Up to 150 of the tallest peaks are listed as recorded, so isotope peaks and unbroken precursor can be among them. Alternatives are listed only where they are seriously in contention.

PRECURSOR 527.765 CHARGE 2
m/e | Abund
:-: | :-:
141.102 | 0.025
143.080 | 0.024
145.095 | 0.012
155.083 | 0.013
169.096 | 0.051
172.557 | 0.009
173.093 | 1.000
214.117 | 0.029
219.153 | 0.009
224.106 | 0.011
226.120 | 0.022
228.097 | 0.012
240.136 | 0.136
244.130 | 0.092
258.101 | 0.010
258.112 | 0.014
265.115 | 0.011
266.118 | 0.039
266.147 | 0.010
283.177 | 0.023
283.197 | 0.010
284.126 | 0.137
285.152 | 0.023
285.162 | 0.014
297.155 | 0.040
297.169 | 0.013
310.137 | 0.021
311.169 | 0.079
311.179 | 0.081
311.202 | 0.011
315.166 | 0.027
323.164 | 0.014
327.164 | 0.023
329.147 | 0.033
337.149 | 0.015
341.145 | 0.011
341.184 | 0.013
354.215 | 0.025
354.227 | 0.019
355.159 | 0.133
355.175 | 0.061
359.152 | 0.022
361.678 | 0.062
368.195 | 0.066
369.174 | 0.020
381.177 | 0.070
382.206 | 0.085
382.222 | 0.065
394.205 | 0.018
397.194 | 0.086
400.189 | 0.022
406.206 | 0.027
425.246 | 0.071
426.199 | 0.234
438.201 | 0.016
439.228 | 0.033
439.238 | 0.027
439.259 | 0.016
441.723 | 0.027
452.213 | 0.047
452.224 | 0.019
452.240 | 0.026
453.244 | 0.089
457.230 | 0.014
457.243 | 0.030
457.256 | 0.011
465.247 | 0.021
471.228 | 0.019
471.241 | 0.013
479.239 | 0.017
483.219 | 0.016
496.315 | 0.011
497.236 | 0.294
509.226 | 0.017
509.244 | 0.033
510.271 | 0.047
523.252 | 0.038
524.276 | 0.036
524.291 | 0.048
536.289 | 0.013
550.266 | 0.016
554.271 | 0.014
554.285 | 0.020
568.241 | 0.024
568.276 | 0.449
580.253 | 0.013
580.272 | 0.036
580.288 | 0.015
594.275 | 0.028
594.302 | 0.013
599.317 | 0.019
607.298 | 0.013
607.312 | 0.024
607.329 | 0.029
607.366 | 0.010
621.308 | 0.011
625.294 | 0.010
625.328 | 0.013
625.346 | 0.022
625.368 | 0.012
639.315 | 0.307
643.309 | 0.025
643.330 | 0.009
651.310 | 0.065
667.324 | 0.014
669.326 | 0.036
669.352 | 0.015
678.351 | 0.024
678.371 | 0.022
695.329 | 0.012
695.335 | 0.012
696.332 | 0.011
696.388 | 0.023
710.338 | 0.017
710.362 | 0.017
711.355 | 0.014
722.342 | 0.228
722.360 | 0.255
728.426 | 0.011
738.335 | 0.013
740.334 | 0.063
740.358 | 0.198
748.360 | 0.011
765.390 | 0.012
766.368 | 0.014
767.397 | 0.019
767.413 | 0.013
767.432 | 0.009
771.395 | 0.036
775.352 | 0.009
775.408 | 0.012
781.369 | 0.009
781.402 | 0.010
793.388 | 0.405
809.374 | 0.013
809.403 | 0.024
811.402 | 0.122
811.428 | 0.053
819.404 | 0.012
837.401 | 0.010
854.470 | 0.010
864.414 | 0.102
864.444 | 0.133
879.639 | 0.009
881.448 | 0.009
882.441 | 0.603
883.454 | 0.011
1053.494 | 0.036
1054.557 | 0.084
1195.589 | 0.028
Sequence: DPAAAAAATAAPG (99%)
Mods: none
Molecular formula: C44H71N13O17
Explained intensity: 59%
Cleavages seen: 9 of 12
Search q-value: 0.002
Annotated peaks: 173.093 y_2, 244.130 y_3, 315.166 y_4, 771.395 y_10, 284.126 b_3, 355.159 b_4, 426.199 b_5, 497.236 b_6, 568.276 b_7, 639.315 b_8, 740.358 b_9, 811.402 b_10, 882.441 b_11, 155.083 y_2-H2O, 226.120 y_3-H2O, 297.155 y_4-H2O, 266.118 b_3-H2O, 337.149 b_4-H2O, 550.266 b_7-H2O, 621.308 b_8-H2O, 722.342 b_9-H2O, 793.388 b_10-H2O, 864.414 b_11-H2O, 141.102 internal-PA-CO, 169.096 internal-PA, 240.136 internal-PAA, 341.184 internal-TAAP, 453.244 internal-PAAAAA

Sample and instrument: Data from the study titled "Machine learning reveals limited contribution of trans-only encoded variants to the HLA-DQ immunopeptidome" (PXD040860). Taxonomy: Homo sapiens. HLA-DQ-bound peptides were purified with an HLA-DQ-specific antibody from 16 HLA-homozygous B lymphoblastoid cell lines covering 14 frequent HLA-DQ molecules. The data were used to train and evaluate a peptide presentation predictor and to test whether trans-only HLA-DQ alpha/beta variants contribute to the HLA-DQ immunopeptidome. Each cell line's eluate was fractionated by reversed-phase HPLC, and each fraction was run separately. Recorded for this sample: run type: fraction series; strain: IHW09090; material: HLA-homozygous B lymphoblastoid cells; medium: RPMI with 15% fetal bovine serum and sodium pyruvate; extract: HLA-DQ-bound peptides (SPVL3 antibody affinity eluate); fraction: RP-HPLC fraction 16. The analysis was done without digesting the sample with a protease. Acquisition was done on TripleTOF 5600.